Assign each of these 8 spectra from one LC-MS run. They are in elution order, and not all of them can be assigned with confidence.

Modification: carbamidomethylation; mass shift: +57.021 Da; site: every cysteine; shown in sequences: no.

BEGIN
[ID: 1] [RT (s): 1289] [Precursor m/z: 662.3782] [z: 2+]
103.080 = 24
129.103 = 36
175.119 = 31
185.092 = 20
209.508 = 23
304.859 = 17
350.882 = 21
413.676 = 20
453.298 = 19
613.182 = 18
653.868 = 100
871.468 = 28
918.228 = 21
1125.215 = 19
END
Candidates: {"KPARPTVPSSQR": "tentative, 60%", "something unlisted": "tentative, 40%"}
Explained peaks: 175.119 [y1]; 185.092 [int. PS]; 453.298 [b4]; 653.868 [parent-NH3 2+]; 871.468 [y8]

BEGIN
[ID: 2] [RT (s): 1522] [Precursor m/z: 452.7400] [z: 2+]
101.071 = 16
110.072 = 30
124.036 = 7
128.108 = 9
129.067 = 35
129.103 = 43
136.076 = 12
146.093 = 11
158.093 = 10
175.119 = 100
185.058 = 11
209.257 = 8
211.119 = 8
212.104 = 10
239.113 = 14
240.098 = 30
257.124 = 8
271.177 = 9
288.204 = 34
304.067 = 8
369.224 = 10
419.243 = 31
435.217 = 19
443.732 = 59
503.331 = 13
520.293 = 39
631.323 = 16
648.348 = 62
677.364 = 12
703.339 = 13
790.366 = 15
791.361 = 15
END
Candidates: {"QQQTMLR": "good, 90%"}
Explained peaks: 101.071 [a1]; 158.093 [y1-NH3]; 175.119 [y1]; 239.113 [b2-H2O]; 240.098 [b2-NH3]; 257.124 [b2]; 271.177 [y2-NH3]; 288.204 [y2]; 419.243 [y3]; 443.732 [parent-H2O 2+]; 520.293 [y4]; 631.323 [y5-NH3]; 648.348 [y5]

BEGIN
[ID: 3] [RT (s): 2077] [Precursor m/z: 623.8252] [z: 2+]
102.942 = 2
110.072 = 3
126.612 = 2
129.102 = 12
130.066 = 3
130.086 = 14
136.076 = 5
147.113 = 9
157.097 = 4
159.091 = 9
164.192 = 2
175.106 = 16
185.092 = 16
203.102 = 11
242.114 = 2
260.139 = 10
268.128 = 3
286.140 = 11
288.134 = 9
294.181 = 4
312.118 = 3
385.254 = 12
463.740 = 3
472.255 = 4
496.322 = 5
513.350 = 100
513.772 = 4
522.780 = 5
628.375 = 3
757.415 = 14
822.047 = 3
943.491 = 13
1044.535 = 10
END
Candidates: {"TTTWEDPRLK": "firm, 99%"}
Explained peaks: 129.102 [y1-H2O]; 130.086 [y1-NH3]; 147.113 [y1]; 159.091 [immonium W]; 175.106 [a2]; 185.092 [b2-H2O]; 203.102 [b2]; 260.139 [int. TW-CO]; 286.140 [b3-H2O]; 288.134 [int. TW]; 463.740 [y7-NH3 2+]; 472.255 [y7 2+]; 496.322 [y4-NH3]; 513.350 [y4]; 513.772 [y8-H2O 2+]; 522.780 [y8 2+]; 628.375 [y5]; 757.415 [y6]; 943.491 [y7]; 1044.535 [y8]

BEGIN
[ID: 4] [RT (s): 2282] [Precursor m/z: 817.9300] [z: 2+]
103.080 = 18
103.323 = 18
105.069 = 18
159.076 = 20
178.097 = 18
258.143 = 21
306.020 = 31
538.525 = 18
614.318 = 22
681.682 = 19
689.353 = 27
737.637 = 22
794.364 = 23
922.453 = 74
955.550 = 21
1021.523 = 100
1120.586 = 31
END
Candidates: {"SAVEQVVKETPEYR": "good, 90%"}
Explained peaks: 159.076 [b2]; 258.143 [b3]; 614.318 [b6]; 689.353 [y11 2+]; 794.364 [y6]; 922.453 [y7]; 1021.523 [y8]; 1120.586 [y9]

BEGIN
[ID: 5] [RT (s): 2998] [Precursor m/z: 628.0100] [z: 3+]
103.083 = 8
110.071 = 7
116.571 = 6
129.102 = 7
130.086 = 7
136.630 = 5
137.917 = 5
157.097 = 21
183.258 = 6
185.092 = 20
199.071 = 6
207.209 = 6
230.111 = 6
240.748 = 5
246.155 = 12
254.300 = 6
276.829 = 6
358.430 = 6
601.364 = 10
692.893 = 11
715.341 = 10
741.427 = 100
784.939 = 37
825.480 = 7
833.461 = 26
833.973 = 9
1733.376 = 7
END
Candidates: {"ESPSPSVREQLALLEAR": "good, 90%"}
Explained peaks: 157.097 [int. SP-CO]; 185.092 [int. SP]; 199.071 [b2-H2O]; 246.155 [y2]; 601.364 [y5]; 692.893 [y12 2+]; 741.427 [y13 2+]; 784.939 [y14 2+]; 833.461 [y15 2+]

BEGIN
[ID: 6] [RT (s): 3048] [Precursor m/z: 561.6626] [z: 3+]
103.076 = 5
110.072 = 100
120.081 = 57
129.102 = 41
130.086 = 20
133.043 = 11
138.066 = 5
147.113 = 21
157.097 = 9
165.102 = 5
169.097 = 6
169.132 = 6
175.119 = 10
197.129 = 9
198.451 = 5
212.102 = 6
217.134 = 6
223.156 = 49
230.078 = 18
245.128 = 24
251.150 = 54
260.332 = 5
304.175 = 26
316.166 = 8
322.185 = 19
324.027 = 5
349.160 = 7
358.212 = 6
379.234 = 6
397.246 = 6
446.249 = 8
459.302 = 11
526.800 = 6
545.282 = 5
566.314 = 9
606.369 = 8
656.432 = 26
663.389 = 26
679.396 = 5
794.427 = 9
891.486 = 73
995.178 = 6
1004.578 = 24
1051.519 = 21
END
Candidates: {"HLAPFLPNHPVISLK": "firm, 99%"}
Explained peaks: 110.072 [immonium H]; 120.081 [immonium F]; 129.102 [y1-H2O]; 130.086 [y1-NH3]; 147.113 [y1]; 169.097 [int. AP]; 169.132 [int. PV-CO]; 197.129 [int. PV]; 212.102 [int. PN]; 217.134 [int. PF-CO]; 223.156 [a2]; 245.128 [int. PF]; 251.150 [b2]; 304.175 [b3-H2O]; 316.166 [int. APF]; 322.185 [b3]; 349.160 [int. PNH]; 358.212 [int. PFL]; 397.246 [y7 2+]; 545.282 [int. PNHPV]; 566.314 [b5]; 656.432 [y6]; 679.396 [b6]; 1004.578 [y9]
Probable second peptide in the scan: VGVNDFCPMGFGVKR (3+), giving 157.097 [b2]; 175.119 [y1]; 459.302 [y4]; 606.369 [y5]; 663.389 [y6]; 794.427 [y7]; 891.486 [y8]; 1051.519 [y9]

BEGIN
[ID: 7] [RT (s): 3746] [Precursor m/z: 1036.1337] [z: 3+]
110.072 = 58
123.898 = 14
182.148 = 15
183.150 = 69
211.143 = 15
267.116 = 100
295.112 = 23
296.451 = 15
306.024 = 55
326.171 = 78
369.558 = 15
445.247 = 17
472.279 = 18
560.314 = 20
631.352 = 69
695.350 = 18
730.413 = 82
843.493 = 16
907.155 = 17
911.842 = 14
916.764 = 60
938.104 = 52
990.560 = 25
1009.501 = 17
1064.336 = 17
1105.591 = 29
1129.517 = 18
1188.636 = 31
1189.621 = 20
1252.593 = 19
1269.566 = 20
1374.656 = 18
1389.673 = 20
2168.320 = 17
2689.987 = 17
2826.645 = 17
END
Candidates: {"MYPIDFEKDDDSNFHM[Oxidation]DFIVAASNLR": "good, 90%"}
Explained peaks: 110.072 [immonium H]; 183.150 [int. PI-CO]; 211.143 [int. PI]; 267.116 [a2]; 295.112 [b2]; 326.171 [int. PID]; 560.314 [y5]; 631.352 [y6]; 695.350 [y12 2+]; 730.413 [y7]; 843.493 [y8]; 990.560 [y9]; 1105.591 [y10]; 1389.673 [y12]

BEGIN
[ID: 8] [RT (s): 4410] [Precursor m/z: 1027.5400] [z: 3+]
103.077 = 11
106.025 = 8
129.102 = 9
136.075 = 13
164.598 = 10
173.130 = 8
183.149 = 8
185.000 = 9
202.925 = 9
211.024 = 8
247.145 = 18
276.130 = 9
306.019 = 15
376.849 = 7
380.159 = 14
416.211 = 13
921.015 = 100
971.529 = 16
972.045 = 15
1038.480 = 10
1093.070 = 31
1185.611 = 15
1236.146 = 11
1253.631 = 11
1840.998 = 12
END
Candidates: {"VFYSITGQGADTPPVGVFIIERETGWLK": "tentative, 60%", "something unlisted": "tentative, 40%"}
Explained peaks: 129.102 [y1-H2O]; 136.075 [immonium Y]; 247.145 [b2]; 921.015 [y16 2+]; 971.529 [y17 2+]; 1093.070 [y20 2+]; 1185.611 [y22 2+]; 1236.146 [y23 2+]; 1840.998 [y16]

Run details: The analysed material came from Homo sapiens. Experimental condition: run type: fraction series; material: kidney cortex biopsy, pooled; fraction: gel slice 07. Protease for the digest: trypsin. The spectra were recorded on Q Exactive HF.